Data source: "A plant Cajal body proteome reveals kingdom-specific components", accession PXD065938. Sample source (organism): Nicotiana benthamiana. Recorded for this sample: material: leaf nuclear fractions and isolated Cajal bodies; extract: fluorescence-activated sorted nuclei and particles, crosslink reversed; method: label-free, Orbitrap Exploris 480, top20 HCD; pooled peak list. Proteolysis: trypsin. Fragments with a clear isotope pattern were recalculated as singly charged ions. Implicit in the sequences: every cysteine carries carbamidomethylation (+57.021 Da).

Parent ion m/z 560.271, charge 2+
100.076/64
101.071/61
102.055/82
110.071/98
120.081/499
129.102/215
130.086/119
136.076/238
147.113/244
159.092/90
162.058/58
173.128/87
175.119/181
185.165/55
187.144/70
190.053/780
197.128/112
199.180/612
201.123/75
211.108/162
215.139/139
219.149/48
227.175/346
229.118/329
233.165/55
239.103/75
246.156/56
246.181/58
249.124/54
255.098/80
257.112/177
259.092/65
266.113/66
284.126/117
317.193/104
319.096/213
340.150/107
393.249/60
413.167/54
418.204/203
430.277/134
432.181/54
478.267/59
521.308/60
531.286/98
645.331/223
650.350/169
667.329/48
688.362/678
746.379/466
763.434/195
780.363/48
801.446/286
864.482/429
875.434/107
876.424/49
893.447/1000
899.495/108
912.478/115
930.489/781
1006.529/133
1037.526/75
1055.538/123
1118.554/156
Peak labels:
m/z 102.055: Imm-E
m/z 162.058: a1+
m/z 175.119: y1+
m/z 190.053: b1+
m/z 246.156: y2+
m/z 255.098: b2-CH4SO+
m/z 317.193: y3+
m/z 319.096: b2+
m/z 430.277: y4+
m/z 432.181: b3+
m/z 688.362: y6+
m/z 801.446: y7+
m/z 912.478: y8-H2O+
m/z 930.489: y8+
Shortlist:
1. (ac)-M(ox)EIEELAAR | 99%
PTMs: acetylation on the N-terminus and oxidation on M1; Calculated mass: 1118.5278 Da; Explained intensity: 30%; Backbone bonds with an ion: 7 of 8; Neutral mass: 1118.527 Da